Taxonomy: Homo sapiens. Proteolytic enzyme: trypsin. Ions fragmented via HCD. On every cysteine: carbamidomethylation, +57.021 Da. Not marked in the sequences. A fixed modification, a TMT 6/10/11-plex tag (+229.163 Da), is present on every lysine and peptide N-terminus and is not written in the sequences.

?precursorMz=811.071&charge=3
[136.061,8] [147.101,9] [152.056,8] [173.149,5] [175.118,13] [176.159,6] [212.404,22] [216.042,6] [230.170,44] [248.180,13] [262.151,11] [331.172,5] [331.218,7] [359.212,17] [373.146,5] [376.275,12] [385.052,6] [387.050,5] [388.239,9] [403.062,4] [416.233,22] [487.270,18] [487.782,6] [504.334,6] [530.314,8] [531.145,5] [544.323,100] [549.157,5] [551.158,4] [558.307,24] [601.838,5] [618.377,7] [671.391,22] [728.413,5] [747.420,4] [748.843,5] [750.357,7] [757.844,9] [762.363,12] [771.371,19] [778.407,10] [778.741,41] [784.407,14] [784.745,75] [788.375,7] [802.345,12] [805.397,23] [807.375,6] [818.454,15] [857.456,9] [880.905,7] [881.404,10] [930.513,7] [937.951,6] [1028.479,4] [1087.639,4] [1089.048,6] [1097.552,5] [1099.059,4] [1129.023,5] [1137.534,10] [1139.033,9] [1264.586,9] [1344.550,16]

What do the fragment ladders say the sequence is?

Neutral mass 2430.191 Da (precursor m/z 811.071, 3+).

For the y series, read from the C-terminus and start from water plus a proton (19.018):
y1 376.275: +357.257 = K(+229.16)
y2 504.334: +128.059 = Q
y3 618.377: +114.043 = N
y4 747.420: +129.043 = E
y5 818.454: +71.034 = A
y7 1087.639: +269.185 = a gap consistent with L/I + R
Beyond the last y ion, up to the whole peptide (MH+): 1343.56 = an open gap

We read the b series from the N-terminus, starting from a proton (1.007):
b1 359.212: +358.205 = E with the terminal +229.16
b2 487.270: +128.058 = Q
b3 558.307: +71.037 = A
b4 671.391: +113.084 = L/I
b5 728.413: +57.022 = G
b6 857.456: +129.043 = E
b(n) 1344.550: +487.094 = an open gap

So far the sequence reads EQALGE<487.094><269.185>AENQK, with masses in place of the unread parts. L is written for L/I.

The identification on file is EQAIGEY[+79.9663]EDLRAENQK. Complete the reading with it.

Gap 487.094 -> Y[+79.9663]ED (487.099)
Gap 269.185 -> LR (269.185)
Peptide mass: 2430.183 Da (calculated).

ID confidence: very strong, 99%
Peak annotations: {"y1": 376.28, "y2": 504.33, "y3": 618.38, "y4": 747.42, "y5": 818.45, "y6 2+": 487.78, "y7": 1087.64, "y7 2+": 544.32, "y8 2+": 601.84, "y12 2+": 880.91, "b1": 359.21, "b2": 487.27, "b3": 558.31, "b4": 671.39, "b5": 728.41, "b6": 857.46, "b9": 1344.55, "b11 2+": 807.38, "a1": 331.22, "a3": 530.31, "precursor-H3PO4 3+": 778.41, "precursor-NH3 3+": 805.40, "immonium Y(ph)": 216.04, "tag ion": 230.17, "y12 2+ 13C": 881.40}